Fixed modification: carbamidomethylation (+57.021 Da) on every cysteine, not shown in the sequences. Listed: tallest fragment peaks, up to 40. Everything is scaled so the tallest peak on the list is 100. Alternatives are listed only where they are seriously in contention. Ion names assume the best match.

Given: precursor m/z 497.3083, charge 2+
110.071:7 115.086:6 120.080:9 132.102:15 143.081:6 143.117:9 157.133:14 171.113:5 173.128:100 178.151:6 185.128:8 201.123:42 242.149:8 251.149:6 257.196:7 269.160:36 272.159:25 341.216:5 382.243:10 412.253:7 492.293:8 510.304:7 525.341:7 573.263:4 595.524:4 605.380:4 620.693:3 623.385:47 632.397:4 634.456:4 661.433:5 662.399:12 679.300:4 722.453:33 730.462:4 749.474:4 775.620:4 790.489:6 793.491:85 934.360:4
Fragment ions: 173.128 = a2, 793.491 = y7, 623.385 = y5, 201.123 = b2, 269.160 = y2, 722.453 = y6, 272.159 = b3, 132.102 = y1, 157.133 = internal-LA-CO, 382.243 = y3, 143.117 = internal-AV-CO, 185.128 = internal-LA, 242.149 = internal-LQ, 492.293 = y4-H2O, 510.304 = y4, 412.253 = internal-AVLQ, 110.071 = imm H, 251.149 = y2-H2O, 341.216 = internal-VLQ, 171.113 = internal-AV
Hits:
1. SLAVLQIHL (prob. 0.99)
Elemental formula: C46H80N12O12
Calculated mass: 992.6019 Da
Precursor error: +0.2 ppm
Explained intensity: 82%
Backbone bonds with an ion: 7 of 8
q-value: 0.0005
Source protein: Zinc finger protein 521 (ZNF521, Q96K83)
Residues: 417-425

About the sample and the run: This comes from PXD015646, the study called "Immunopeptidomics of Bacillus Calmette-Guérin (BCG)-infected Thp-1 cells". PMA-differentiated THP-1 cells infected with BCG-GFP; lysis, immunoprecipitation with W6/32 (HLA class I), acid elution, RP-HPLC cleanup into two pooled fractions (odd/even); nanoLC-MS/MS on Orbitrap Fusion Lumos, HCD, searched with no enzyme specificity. The analysis was done without digesting the sample with a protease. Data acquired on Orbitrap Fusion Lumos.